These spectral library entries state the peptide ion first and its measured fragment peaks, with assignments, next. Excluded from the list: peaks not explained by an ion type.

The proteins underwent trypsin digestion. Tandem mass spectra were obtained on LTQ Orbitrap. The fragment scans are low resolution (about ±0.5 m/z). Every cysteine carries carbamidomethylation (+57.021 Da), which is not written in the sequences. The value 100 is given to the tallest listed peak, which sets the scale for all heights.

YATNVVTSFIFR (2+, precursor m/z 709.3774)
322.24 8 = y_2 / 417.41 6 = y_3-18 / 435.35 8 = y_3 / 532.26 22 = b_5-17 / 549.28 38 = b_5 / 631.41 8 = b_6-17
648.45 21 = b_6 / 700.57 100 = p-18^2+ / 770.58 37 = y_6 / 869.57 98 = y_7 / 1082.54 7 = y_9 / 1183.79 9 = y_10
Posterior probability: 99%

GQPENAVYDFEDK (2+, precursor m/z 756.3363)
653.38 3 = y_5 / 663.91 100 = y_11^2+ / 679.46 3 = b_7-17 / 696.51 3 = b_7 / 747.10 13 = p-18^2+ / 816.43 5 = y_6
859.41 2 = b_8 / 915.56 3 = y_7 / 986.41 3 = y_8 / 1250.50 3 = b_11 / 1326.70 26 = y_11 / 1327.70 5 = y_11 M+1
Posterior probability: 99%

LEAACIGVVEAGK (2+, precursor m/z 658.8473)
314.23 3 = b_3 / 404.06 5 = y_4 / 527.33 6 = b_5-18 / 640.32 31 = b_6-18 / 641.39 13 = b_6-18 M+1 / 649.44 100 = p-18^2+
913.66 3 = b_9 / 932.46 6 = y_9 / 1074.57 17 = y_11
Posterior probability: 98%

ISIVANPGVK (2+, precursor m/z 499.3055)
173.24 5 = a_2 / 201.12 13 = b_2 / 246.28 22 = y_2 / 296.24 26 = b_3-18 / 314.36 11 = b_3 / 385.27 15 = a_4
399.44 59 = y_8^2+ / 413.38 29 = b_4 / 442.77 10 = y_9^2+ / 466.39 14 = b_5-18 / 490.18 98 = p-18^2+ / 514.58 39 = y_5
585.37 100 = y_6 / 684.46 98 = y_7 / 734.53 34 = b_8-18 / 797.69 72 = y_8 / 851.56 15 = b_9 / 884.54 17 = y_9
Posterior probability: 99%